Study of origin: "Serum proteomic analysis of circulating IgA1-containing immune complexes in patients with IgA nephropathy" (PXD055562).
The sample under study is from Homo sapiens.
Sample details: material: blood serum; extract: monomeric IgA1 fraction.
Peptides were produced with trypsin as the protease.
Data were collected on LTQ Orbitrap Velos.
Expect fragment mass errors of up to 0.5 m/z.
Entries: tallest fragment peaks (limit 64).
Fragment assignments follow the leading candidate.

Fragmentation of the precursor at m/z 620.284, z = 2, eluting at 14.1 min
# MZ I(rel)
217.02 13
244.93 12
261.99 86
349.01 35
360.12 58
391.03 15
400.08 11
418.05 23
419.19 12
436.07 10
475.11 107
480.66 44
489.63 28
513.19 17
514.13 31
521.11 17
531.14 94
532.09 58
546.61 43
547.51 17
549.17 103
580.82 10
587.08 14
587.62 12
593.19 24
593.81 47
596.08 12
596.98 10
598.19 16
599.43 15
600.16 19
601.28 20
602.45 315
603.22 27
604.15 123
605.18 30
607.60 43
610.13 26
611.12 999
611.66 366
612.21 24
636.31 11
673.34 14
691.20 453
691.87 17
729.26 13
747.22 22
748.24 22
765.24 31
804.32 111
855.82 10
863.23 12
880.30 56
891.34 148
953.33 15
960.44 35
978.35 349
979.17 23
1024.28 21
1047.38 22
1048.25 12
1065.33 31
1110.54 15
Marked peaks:
y7	691.20
y8	804.32
y9	891.34
y10	978.35
y10^2	489.63
b2	261.99
b3	349.01
b5	549.17
b11	1065.33
y10-18	960.44
y10-18^2	480.66
b4-18	418.05
b5-18	531.14
b11-18	1047.38
precursor-18^2	611.12
y10 iso1	979.17
Match: NFSSLDSGAGER
Confidence: fairly confident, 85%
Lower-ranked matches: NFSSLSDGAGER, doubtful, 15%
Two adjacent residues could be the other way round.
Modifications: none
Explained intensity: 58%
Backbone bonds with an ion: 5 of 11
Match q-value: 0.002
Protein's organism: Homo sapiens
Measured neutral mass: 1238.553 Da
Residues whose order the peaks leave open: N1-F2, D6-E11